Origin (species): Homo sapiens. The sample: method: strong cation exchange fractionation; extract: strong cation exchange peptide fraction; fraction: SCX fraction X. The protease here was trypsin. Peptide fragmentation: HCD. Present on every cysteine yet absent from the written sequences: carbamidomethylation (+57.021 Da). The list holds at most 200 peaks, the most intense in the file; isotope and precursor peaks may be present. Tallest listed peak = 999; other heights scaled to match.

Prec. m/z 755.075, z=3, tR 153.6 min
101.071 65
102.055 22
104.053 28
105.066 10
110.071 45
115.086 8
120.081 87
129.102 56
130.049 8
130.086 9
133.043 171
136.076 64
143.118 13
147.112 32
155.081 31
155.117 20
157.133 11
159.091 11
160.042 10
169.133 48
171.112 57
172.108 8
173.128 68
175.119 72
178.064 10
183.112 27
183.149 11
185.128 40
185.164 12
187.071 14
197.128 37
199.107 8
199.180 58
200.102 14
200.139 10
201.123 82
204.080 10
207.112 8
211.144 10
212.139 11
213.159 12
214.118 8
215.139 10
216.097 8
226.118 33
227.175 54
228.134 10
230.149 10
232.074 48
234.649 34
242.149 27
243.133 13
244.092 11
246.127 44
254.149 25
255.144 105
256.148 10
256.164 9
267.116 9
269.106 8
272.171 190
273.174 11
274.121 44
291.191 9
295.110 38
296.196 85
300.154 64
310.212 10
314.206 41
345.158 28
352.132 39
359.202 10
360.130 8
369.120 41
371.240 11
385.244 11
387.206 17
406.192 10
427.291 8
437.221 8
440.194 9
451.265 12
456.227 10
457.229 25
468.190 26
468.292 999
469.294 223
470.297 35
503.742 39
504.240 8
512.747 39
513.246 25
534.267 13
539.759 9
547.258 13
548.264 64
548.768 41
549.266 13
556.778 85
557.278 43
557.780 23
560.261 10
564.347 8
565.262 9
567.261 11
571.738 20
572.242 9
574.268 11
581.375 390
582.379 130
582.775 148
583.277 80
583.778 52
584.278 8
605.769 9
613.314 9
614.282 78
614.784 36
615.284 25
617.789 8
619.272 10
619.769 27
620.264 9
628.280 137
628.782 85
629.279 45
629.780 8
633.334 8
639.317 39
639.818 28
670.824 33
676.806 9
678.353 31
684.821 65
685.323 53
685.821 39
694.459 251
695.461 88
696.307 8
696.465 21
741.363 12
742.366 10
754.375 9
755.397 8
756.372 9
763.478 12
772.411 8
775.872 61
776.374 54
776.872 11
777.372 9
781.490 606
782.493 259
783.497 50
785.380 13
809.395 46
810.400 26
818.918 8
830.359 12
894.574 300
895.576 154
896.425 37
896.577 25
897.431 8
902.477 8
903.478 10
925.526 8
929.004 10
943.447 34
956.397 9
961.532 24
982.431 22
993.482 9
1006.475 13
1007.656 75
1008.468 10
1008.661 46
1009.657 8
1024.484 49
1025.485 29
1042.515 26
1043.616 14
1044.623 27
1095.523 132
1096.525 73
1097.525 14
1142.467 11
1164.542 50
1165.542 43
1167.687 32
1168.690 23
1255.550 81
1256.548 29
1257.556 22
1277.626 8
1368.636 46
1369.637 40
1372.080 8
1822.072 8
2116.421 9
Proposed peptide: LGEIQHMSQACLLSLLPVPR picked at isotope +1
Confidence: 0.90
Other candidates: none found
Mods: only the fixed ones
Elemental formula: C99H168N28O28S2
Calculated monoisotopic mass: 2261.2024 Da
Backbone bonds with an ion: 16 of 19
Protein: Cip1-interacting zinc finger protein (CIZ1, Q9ULV3)
Measured neutral mass: 2262.203 Da (M+1 peak)
Residues the ladder does not order: L1-G2, I4-H6
Marked peaks: 101.071 imm(Q) | 102.055 imm(E) | 104.053 imm(M) | 110.071 imm(H) | 133.043 imm(C(cam)) | 143.118 a2 | 169.133 internal PV-CO | 171.112 b2 | 172.108 internal QA-CO | 173.128 internal LS-CO | 175.119 y1 | 183.112 internal LS-H2O | 183.149 internal LP-CO | 187.071 internal GE | 197.128 internal PV | 199.180 internal LL-CO | 200.102 internal QA | 201.123 internal LS | 204.080 internal AC-CO | 211.144 internal LP | 215.139 internal EI-CO | 216.097 internal SQ | 227.175 internal LL | 232.074 internal AC | 234.649 y4++ | 242.149 internal IQ | 243.133 internal EI | 246.127 internal CL-CO | 255.144 y2-NH3 | 256.148 y2-NH3 M+1 | 269.106 internal HM | 272.171 y2 | 273.174 y2 M+1 | 274.121 internal CL | 291.191 y5++ | 296.196 internal LLS-H2O | 300.154 b3 | 310.212 internal LPV | 314.206 internal LLS | 345.158 internal ACL | 360.130 internal QAC | 371.240 y3 | 387.206 internal CLL | 427.291 internal LLSL | 451.265 y4-NH3 | 468.292 y4 | 469.294 y4 M+1 | 470.297 y4 M+2 | 503.742 b9-H2O++ | 504.240 b9-H2O++ M+1 | 512.747 b9++ | 513.246 b9++ M+1 | 548.264 b10++ | 548.768 b10++ M+1 | 549.266 b10++ M+2 | 564.347 y5-NH3 | 581.375 y5 | 582.379 y5 M+1 | 619.272 b11-H2O++ | 619.769 b11-NH3++ | 628.280 b11++ | 628.782 b11++ M+1 | 629.279 b11++ M+2 | 629.780 b11++ M+3 | 678.353 b6 | 684.821 b12++ | 685.323 b12++ M+1 | 685.821 b12++ M+2 | 694.459 y6 | 695.461 y6 M+1 | 696.465 y6 M+2 | 741.363 b13++ | 763.478 y7-H2O | 775.872 b14-H2O++ | 776.374 b14-H2O++ M+1 | 776.872 b14-H2O++ M+2 | 777.372 b14-H2O++ M+3 | 781.490 y7 | 782.493 y7 M+1 | 783.497 y7 M+2 | 809.395 b7 | 810.400 b7 M+1 | 894.574 y8 | 895.576 y8 M+1 | 896.425 b8 | 896.577 y8 M+2 | 897.431 b8 M+1 | 1006.475 b9-H2O | 1007.656 y9 | 1008.661 y9 M+1 | 1009.657 y9 M+2 | 1024.484 b9 | 1025.485 b9 M+1 | 1095.523 b10 | 1096.525 b10 M+1 | 1097.525 b10 M+2 | 1167.687 y10 | 1168.690 y10 M+1 | 1255.550 b11 | 1256.548 b11 M+1 | 1257.556 b11 M+2 | 1368.636 b12 | 1369.637 b12 M+1